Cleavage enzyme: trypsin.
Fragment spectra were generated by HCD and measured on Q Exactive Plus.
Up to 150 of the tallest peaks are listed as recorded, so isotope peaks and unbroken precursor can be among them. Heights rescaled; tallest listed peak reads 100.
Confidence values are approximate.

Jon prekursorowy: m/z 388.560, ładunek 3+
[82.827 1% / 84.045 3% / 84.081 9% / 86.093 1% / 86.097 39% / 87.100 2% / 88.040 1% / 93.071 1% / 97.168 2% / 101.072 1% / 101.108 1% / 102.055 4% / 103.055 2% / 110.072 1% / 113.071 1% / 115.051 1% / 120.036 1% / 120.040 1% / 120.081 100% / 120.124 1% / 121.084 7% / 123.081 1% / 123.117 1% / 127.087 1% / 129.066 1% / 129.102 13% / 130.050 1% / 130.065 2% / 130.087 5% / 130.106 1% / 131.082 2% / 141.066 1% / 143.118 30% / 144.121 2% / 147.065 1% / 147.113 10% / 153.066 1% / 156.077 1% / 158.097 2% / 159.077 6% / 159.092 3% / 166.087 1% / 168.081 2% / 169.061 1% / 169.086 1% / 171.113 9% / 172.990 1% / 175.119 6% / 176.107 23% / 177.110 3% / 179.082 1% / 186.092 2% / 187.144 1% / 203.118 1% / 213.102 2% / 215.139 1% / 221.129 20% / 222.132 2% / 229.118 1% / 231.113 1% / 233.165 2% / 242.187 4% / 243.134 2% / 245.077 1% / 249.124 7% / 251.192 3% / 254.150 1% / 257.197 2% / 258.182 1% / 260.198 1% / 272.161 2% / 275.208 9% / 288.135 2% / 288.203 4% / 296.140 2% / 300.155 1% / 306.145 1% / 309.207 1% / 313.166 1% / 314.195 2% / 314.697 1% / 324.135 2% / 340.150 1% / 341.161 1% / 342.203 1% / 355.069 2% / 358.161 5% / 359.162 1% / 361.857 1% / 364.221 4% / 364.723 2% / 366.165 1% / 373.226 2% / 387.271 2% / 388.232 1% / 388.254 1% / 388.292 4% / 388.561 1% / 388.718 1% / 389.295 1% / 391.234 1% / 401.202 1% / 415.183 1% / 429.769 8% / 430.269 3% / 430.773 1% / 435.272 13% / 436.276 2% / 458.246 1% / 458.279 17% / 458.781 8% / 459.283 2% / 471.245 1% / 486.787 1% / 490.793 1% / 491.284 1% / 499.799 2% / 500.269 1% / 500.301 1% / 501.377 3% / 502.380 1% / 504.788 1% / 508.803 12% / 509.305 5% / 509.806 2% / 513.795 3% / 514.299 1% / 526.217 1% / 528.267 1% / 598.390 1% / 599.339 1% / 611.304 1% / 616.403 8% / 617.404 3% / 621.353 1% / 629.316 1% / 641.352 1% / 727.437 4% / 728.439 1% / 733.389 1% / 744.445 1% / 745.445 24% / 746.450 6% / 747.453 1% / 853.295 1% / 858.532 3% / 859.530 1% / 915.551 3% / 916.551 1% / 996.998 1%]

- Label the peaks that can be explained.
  {"147.113": "y_1 +K", "275.208": "y_2 +K", "501.377": "y_4 +LL", "251.192": "y_4(2+)", "616.403": "y_5 +D", "745.445": "y_6 +E", "373.226": "y_6(2+)", "858.532": "y_7 +L", "429.769": "y_7(2+)", "915.551": "y_8 +G", "458.279": "y_8(2+)", "508.803": "y_9(2+) +T", "249.124": "b_2 +FT", "306.145": "b_3 +G", "129.102": "y_1-18", "130.087": "y_1-17", "257.197": "y_2-18", "258.182": "y_2-17", "598.390": "y_5-18", "727.437": "y_6-18", "364.221": "y_6-18(2+)", "499.799": "y_9-18(2+)", "231.113": "b_2-18", "288.135": "b_3-18", "221.129": "a_2", "388.561": "precursor(3+)", "131.082": "TG-28 internal", "141.066": "TG-18 internal", "143.118": "GL-28 internal", "159.077": "TG internal", "171.113": "GL internal", "215.139": "LE-28 internal", "229.118": "DL internal", "242.187": "LK internal", "243.134": "LE internal", "245.077": "ED internal", "254.150": "TGL-18 internal", "272.161": "TGL internal", "300.155": "GLE internal", "340.150": "LED-18 internal", "342.203": "DLL internal", "358.161": "LED internal", "401.202": "TGLE internal", "415.183": "GLED internal", "471.245": "LEDL internal", "84.045": "immonium E-18", "84.081": "immonium K-17", "86.097": "immonium L/I", "88.040": "immonium D", "101.108": "immonium K", "102.055": "immonium E", "120.081": "immonium F", "87.100": "immonium L/I+i", "121.084": "immonium F+i", "144.121": "GL-28 internal+i", "222.132": "a_2+i", "359.162": "LED internal+i", "364.723": "y_6-18(2+)+i", "430.269": "y_7(2+)+i", "430.773": "y_7(2+)+2i", "458.781": "y_8(2+)+i", "459.283": "y_8(2+)+2i", "500.301": "y_9-18(2+)+i", "502.380": "y_4+i", "509.305": "y_9(2+)+i", "509.806": "y_9(2+)+2i", "617.404": "y_5+i", "728.439": "y_6-18+i", "746.450": "y_6+i", "747.453": "y_6+2i", "859.530": "y_7+i", "916.551": "y_8+i"}

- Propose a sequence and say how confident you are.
    FTGLEDLLKK (confidence 99%)

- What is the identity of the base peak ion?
  m/z 120.081 is immonium F: the immonium ion of phenylalanine.

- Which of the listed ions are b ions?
  b2 and b3.